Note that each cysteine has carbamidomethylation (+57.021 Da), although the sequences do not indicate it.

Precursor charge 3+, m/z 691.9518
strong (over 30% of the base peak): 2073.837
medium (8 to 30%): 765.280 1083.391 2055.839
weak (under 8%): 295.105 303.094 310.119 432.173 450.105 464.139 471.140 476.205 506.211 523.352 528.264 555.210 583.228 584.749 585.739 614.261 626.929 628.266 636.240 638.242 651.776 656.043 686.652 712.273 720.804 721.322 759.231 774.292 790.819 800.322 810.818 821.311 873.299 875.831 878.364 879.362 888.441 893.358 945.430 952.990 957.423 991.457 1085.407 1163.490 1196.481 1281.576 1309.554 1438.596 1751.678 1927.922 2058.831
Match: VN[-17.0265]KECCHGDLLECADDR
Match confidence: 0.70
Measured neutral mass: 2072.834 Da
Annotated peaks: 476.205 y4; 614.261 b5; 636.240 y5; 765.280 y6; 774.292 b6; 790.819 b13-H2O 2+; 810.818 y13 2+; 878.364 y7; 991.457 y8; 1083.391 b9; 1163.490 y10; 1196.481 b10; 1309.554 b11; 1438.596 b12; 2073.837 parent

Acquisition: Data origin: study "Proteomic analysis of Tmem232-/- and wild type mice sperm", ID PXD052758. Species of origin: Mus musculus. Sample conditions: material: sperm from caudal epididymis; time: 8 weeks old; multiplexed genotypes: Tmem232 knockout and wild type. Peptides were generated by digestion with trypsin. Acquired on timsTOF Pro. The software merged each recognised isotope cluster into one peak at charge 1.